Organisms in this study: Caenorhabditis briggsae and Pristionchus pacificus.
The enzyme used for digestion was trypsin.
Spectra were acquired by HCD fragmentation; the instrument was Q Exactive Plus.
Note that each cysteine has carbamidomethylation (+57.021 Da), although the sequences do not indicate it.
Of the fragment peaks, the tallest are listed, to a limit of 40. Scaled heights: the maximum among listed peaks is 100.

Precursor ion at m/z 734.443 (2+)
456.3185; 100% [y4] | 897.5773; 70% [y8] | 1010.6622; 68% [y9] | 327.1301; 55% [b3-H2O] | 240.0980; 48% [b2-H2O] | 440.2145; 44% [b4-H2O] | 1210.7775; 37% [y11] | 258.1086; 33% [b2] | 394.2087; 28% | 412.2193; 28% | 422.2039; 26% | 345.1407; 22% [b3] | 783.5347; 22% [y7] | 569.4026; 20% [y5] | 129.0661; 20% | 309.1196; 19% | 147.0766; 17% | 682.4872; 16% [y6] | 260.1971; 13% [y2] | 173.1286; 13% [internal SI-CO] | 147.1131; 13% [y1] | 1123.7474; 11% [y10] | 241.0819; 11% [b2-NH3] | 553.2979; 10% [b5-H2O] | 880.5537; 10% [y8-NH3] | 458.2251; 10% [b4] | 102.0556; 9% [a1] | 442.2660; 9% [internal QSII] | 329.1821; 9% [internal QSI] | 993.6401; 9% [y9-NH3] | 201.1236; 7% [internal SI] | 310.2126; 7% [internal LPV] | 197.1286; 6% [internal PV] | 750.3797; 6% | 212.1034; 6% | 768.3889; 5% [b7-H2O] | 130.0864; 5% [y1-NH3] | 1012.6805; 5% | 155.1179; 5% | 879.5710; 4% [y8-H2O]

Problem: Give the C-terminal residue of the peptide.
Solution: Lysine, K.

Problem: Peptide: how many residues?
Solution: Length: 13 residues.

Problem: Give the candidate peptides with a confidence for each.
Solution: EQSIINTLLPVIK
Estimated confidence: 99%

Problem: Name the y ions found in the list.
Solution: y1, y2, y4, y5, y6, y7, y8, y9, y10 and y11.

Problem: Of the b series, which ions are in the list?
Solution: b2, b3 and b4.

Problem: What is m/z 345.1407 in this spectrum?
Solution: m/z 345.1407 is assigned as b3, that is, the first 3 residues (EQS), charge 1+.